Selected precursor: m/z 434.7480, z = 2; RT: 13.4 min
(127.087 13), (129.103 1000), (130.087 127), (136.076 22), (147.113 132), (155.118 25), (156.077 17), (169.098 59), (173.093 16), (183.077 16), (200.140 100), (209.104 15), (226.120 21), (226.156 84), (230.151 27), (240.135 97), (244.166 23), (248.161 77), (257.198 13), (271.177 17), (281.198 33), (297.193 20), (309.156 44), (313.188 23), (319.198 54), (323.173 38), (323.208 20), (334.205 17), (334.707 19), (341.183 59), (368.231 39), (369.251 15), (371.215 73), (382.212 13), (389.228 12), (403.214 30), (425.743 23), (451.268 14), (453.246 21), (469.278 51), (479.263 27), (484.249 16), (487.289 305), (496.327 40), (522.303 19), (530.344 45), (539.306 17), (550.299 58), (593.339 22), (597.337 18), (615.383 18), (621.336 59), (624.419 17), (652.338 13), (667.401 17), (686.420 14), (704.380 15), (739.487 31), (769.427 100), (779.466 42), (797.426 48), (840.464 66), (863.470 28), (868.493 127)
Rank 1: [-17.0265]-QAAKPAATK
Est. probability: 0.99
Could also be: none in contention
Modified residues: cyclisation to pyroglutamate on the N-terminus | Elemental formula: C38H65N11O12 | Precursor mass error: +0.0 ppm | Share of listed intensity explained: 67% | Bonds covered: 7 of 8 | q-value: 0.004 | Source protein: Collagen alpha-3(VI) chain (COL6A3, P12111) | Measured neutral mass: 867.481 Da
Assignments:
  129.103 y1-H2O
  130.087 y1-NH3
  147.113 y1
  183.077 b2
  226.120 a3
  230.151 y2-H2O
  240.135 b5 2+
  248.161 y2
  271.177 internal AAK
  297.193 internal AKP
  319.198 y3
  334.707 y7-H2O 2+
  341.183 internal PAAT
  368.231 internal AAKP
  382.212 b4
  425.743 precursor-H2O 2+
  451.268 a5
  469.278 y5-H2O
  479.263 b5
  487.289 y5
  522.303 a6
  550.299 b6
  593.339 a7
  615.383 y6
  621.336 b7
  686.420 y7
  704.380 b8-H2O
  868.493 precursor

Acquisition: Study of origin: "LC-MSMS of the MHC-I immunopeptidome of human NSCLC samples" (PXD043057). The sample was sourced from Homo sapiens. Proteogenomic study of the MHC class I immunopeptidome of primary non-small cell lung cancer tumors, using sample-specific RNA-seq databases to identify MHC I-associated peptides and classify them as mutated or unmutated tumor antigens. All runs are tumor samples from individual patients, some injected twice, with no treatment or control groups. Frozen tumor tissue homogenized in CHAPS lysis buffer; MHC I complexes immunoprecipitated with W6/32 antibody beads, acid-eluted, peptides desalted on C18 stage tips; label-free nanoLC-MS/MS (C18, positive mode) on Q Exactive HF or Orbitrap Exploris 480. Experimental condition: material: lung tumor tissue; clinical group: non-small cell lung carcinoma; extract: MHC class I immunoprecipitation (W6/32), eluted peptides. A protease was not used on the sample before the peptides were measured.